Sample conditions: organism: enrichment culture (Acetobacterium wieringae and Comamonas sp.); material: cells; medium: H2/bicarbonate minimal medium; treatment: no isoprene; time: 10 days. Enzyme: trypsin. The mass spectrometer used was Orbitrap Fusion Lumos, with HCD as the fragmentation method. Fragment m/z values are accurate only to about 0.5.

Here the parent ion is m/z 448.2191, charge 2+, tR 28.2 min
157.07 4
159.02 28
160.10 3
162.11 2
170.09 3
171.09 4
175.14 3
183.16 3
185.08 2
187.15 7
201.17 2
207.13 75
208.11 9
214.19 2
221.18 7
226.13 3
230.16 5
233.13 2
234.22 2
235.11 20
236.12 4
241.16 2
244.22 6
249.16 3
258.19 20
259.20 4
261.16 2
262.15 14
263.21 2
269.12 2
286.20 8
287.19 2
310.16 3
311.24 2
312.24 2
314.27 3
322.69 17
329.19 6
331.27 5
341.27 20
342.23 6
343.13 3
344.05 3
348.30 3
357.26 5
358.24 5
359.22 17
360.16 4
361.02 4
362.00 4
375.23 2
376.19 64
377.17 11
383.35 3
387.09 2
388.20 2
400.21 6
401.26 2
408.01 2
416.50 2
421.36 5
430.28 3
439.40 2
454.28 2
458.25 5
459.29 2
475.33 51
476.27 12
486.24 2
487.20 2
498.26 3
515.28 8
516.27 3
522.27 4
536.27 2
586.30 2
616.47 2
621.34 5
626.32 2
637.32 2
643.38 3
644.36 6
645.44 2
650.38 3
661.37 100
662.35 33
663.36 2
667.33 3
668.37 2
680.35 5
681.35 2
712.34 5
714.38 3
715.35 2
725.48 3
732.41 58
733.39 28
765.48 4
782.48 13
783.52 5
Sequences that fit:
  YAWVNDK - 98%
Modified residues: none
Monoisotopic mass: 894.4236 Da
Error: +0.1 ppm
Share of listed intensity explained: 62%
Backbone bonds with an ion: 5 of 6
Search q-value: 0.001
Measured neutral mass: 894.424 Da
Order not fixed by the main ion series: D6-K7
Ions assigned: 159.02 W immonium, 207.13 a_2, 235.11 b_2, 262.15 y_2, 359.22 y_3-17, 360.16 y_3-17+i, 376.19 y_3, 377.17 y_3+i, 458.25 y_4-17, 459.29 y_4-17+i, 475.33 y_4, 476.27 y_4+i, 643.38 y_5-18, 644.36 y_5-17, 645.44 y_5-17+i, 661.37 y_5, 662.35 y_5+i, 714.38 y_6-18, 732.41 y_6, 733.39 y_6+i